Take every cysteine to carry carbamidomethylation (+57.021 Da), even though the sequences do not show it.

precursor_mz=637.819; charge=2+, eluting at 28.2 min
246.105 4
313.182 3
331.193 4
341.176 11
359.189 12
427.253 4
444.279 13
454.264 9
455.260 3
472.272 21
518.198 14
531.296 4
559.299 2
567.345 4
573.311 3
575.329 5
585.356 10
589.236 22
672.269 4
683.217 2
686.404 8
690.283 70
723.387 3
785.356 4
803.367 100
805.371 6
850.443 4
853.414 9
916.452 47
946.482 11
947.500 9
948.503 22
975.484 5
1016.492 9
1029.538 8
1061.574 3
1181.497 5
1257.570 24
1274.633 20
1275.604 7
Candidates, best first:
1. TGSLIITASMSGH: very strong
Theoretical neutral mass: 1273.6336 Da; Intensity explained: 73%; Backbone bonds with an ion: 6 of 12; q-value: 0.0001; Protein: NADP-dependent mannitol dehydrogenase (PDIGIT_LOCUS2583, A0A9W4U528); Location: 151-163; Organism: Periconia digitata; Precursor neutral mass: 1273.623 Da; Cleavage: one end was not made by the enzyme
Fragment matches:
803.37  y8
690.28  y7
916.45  y9
589.24  y6
472.27  b5
1274.63  precursor
518.20  y5
444.28  a5
359.19  b4
341.18  b4-H2O
585.36  b6
454.26  b5-H2O
686.40  b7
1029.54  y10
567.35  b6-H2O
246.11  b3
331.19  a4
785.36  y8-H2O
672.27  y7-H2O

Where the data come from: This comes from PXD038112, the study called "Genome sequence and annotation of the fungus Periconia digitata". Sample origin: Periconia digitata. Recorded for this sample: strain: Y3 (CNCM I-4278); material: mycelium. The proteins had been digested by trypsin. MS used: timsTOF Pro.